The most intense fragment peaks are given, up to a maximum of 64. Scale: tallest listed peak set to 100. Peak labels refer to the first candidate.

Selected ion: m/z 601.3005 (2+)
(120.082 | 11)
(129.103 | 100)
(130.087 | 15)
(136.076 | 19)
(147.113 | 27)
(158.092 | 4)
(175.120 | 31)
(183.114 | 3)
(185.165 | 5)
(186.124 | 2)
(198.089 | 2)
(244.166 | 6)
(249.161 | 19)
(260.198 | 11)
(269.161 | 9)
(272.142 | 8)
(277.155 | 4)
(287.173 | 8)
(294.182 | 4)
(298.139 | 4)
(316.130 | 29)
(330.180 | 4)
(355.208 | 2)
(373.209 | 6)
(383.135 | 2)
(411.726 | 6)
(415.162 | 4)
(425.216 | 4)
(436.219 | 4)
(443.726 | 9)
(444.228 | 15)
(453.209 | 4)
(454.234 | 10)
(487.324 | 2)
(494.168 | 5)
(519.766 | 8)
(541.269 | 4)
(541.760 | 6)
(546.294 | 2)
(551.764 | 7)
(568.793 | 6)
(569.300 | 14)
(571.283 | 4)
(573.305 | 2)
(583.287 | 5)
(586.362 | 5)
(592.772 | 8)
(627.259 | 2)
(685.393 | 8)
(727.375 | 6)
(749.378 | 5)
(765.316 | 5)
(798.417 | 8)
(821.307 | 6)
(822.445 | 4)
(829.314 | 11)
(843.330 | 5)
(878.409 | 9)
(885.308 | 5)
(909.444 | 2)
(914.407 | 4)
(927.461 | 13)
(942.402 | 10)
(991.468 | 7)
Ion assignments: 147.113 = y1 | 260.198 = y2 | 487.324 = y4 | 443.726 = y7^2+ | 551.764 = y9^2+ | 453.209 = b4 | 829.314 = b7 | 415.162 = b7^2+ | 942.402 = b8 | 129.103 = y1-H2O | 130.087 = y1-NH3 | 685.393 = y6-CH4SO | 822.445 = y7-CH4SO | 411.726 = y7-CH4SO^2+ | 519.766 = y9-CH4SO^2+ | 298.139 = b3-H2O | 765.316 = b7-CH4SO | 425.216 = a4 | 914.407 = a8 | 569.300 = precursor-CH4SO^2+
Putative IDs:
1) VSEHM[Oxidation]DNIIK: 0.99
Elemental formula: C50H84N14O18S
Theoretical neutral mass: 1200.5809 Da
Mass error: +4.6 ppm
Explained intensity: 44%
Backbone bonds with an ion: 7 of 9
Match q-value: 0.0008
Neutral mass: 1200.586 Da
Residues whose order the peaks leave open: S2-E3, M5-D6

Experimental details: This sample is of Arabidopsis thaliana origin. Experimental condition: strain: Col-0; genotype: wild type; material: seedlings (cotyledons); treatment: lincomycin; time: 6 days after sowing; extract: soluble protein fraction. Enzymatic digestion was performed using trypsin. Instrument | Q Exactive.